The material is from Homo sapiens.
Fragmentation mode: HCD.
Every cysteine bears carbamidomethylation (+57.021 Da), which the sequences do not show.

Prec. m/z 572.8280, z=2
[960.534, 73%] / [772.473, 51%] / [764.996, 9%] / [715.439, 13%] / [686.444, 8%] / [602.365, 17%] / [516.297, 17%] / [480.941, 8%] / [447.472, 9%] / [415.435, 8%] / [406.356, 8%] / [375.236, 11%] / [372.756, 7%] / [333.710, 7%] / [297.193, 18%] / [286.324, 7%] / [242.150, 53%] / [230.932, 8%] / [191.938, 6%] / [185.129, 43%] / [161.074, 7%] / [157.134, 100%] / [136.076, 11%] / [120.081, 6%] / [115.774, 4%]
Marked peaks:
y_3 +SIR 375.236
y_5 +NL 602.365
y_7 +GL 772.473
y_9 +GM 960.534
b_2 +AI 185.129
b_3 +G 242.150
a_2 157.134
Peptide: AIGMGLNLSIR [0.99]
PTMs: none; Mass error: -1.7 ppm; Intensity explained: 68%; Measured neutral mass: 1143.641 Da